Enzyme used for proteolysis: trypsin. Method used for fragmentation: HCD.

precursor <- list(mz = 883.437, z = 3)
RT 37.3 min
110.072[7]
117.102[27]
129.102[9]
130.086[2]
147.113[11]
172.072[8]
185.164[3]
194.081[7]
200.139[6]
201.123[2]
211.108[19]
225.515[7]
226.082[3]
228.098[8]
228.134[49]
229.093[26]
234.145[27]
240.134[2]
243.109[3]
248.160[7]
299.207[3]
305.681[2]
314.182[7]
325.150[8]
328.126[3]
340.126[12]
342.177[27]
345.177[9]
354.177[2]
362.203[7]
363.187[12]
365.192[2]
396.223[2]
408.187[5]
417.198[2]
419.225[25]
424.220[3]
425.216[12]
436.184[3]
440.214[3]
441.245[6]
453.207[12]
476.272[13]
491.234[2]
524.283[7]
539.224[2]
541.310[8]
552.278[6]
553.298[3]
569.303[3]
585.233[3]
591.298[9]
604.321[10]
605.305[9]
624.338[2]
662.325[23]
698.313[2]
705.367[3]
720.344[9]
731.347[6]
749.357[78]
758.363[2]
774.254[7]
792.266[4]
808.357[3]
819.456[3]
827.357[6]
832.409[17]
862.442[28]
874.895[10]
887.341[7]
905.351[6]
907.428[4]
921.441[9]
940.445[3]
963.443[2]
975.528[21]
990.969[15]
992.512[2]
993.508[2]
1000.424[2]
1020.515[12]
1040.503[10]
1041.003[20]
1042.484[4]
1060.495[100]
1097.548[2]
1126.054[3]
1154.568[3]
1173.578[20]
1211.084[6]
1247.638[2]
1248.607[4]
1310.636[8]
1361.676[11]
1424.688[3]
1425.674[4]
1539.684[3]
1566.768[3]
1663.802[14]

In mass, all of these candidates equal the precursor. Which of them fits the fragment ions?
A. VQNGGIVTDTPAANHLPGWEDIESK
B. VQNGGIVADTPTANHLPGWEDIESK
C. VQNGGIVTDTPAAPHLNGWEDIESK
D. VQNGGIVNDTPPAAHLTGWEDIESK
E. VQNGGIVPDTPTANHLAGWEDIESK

Option A. b and y ions matched to peaks: 21 for A, 17 for B, 18 for C, 13 for D and 13 for E.

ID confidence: 99%
Fragment matches: 1060.495 -> y9+; 228.134 -> b2+; 342.177 -> b3+; 234.145 -> y2+; 229.093 -> int. NGG; 1173.578 -> y10+; 1041.003 -> y19++ isotope; 211.108 -> b2-NH3+; 832.409 -> y15++; 990.969 -> y18++; 1663.802 -> y15+; 476.272 -> y4+; 363.187 -> y3+; 147.113 -> y1+; 1040.503 -> y19++; 604.321 -> int. PAANHL; 720.344 -> y6+; 129.102 -> y1-H2O+; 345.177 -> y3-H2O+; 591.298 -> y5+; 541.310 -> a6+; 172.072 -> int. NG; 325.150 -> b3-NH3+; 1310.636 -> y11+; 110.072 -> immonium H; 314.182 -> a3+; 552.278 -> b6-NH3+; 1211.084 -> y23++; 200.139 -> a2+; 1042.484 -> y9-H2O+; 243.109 -> int. QN; 585.233 -> int. PGWED; 940.445 -> y17++; 1424.688 -> y12+; 569.303 -> b6+; 1566.768 -> y14+; 491.234 -> int. PAANH; 963.443 -> y8+; 354.177 -> int. PAAN; 201.123 -> int. VT; 130.086 -> y1-NH3+; 698.313 -> int. PGWEDI; 365.192 -> int. NHL; 417.198 -> int. VTDT; 240.134 -> int. PAA